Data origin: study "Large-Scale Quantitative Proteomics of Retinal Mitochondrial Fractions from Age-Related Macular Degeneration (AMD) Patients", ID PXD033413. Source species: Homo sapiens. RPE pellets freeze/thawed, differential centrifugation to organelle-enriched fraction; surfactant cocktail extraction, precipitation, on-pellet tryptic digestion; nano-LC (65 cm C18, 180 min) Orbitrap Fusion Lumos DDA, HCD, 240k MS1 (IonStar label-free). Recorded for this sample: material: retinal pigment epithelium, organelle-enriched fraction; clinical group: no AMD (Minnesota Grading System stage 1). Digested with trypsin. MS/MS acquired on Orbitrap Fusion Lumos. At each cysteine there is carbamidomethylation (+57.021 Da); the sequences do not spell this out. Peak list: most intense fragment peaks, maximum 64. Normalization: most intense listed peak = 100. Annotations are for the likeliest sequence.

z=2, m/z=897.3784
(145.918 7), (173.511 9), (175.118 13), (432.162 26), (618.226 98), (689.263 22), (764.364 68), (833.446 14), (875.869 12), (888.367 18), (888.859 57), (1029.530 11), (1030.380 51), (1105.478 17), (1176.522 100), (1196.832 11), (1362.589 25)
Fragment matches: y1 175.118, y6 764.364, y9 1105.478, y10 1176.522, y12 1362.589, b3 432.162, b5 618.226, b6 689.263, b9 1030.380, precursor-H2O++ 888.367, precursor-NH3++ 888.859
Top candidate: RCDADAPEDQCTVTR
Estimated probability: 90%
Mods: only the fixed ones
Formula: C68H112N24O29S2
Monoisotopic mass: 1792.7468 Da
Precursor mass error: -2.6 ppm
Backbone bonds with an ion: 5 of 14
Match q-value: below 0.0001
Protein match: Lysosomal cobalamin transport escort protein LMBD1 (LMBRD1, Q9NUN5)
Location: 465-479
Neutral mass: 1792.742 Da